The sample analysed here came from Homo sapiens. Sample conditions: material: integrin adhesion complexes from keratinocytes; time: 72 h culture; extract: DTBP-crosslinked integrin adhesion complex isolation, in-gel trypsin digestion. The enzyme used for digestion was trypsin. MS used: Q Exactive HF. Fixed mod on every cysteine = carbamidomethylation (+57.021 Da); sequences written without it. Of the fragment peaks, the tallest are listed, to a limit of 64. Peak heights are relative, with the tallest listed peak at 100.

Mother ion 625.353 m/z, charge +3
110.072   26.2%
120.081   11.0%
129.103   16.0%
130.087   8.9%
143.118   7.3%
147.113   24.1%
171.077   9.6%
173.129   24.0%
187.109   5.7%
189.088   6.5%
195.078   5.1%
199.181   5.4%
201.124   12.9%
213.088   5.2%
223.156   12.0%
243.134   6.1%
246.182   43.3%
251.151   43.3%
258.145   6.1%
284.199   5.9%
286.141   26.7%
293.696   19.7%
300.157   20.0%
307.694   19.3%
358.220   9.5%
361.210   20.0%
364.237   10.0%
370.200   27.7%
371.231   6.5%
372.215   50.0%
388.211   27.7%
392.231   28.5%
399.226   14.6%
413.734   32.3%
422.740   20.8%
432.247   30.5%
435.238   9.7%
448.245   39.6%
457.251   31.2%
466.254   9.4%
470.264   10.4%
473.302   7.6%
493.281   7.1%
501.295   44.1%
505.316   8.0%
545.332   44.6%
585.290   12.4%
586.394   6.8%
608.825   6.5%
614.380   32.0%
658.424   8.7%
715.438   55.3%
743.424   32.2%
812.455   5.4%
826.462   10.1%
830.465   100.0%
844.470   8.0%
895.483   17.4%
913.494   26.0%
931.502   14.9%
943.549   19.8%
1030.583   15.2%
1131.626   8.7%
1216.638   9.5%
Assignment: HLHLLETSIDGILADVK
Match confidence: 0.99
Other possibilities: -
Mods: none; Molecular formula: C84H140N22O26; Calculated monoisotopic mass: 1873.0309 Da; Share of listed intensity explained: 83%; Bond coverage: 15 of 16; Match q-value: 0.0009; Species: Homo sapiens; Measured neutral mass: 1873.037 Da; Termini: one end was not made by the enzyme; Residues whose order the peaks leave open: H1-L2
Fragment assignments:
110.07: immonium H
129.10: y1-18
130.09: y1-17
147.11: y1
171.08: internal-TS-18
173.13: internal-SI-28
189.09: internal-TS
201.12: internal-SI
223.16: a2
243.13: internal-LE
246.18: y2
251.15: b2
284.20: internal-GIL
286.14: internal-IDG
300.16: internal-LAD
307.69: b5^2
358.22: y7^2
361.21: y3
364.24: internal-LHL
370.20: b3-18
372.22: b6^2
388.21: b3
399.23: internal-IDGI
413.73: b7-18^2
422.74: b7^2
432.25: y4
457.25: b8-18^2
466.25: b8^2
473.30: a4
493.28: internal-HLLE
501.30: b4
545.33: y5
608.83: b11^2
614.38: b5
715.44: y7
743.42: b6
812.46: y15^2
826.46: b7-18
830.47: y8
844.47: b7
913.49: b8-18
931.50: b8
943.55: y9
1030.58: y10
1131.63: y11
1216.64: b11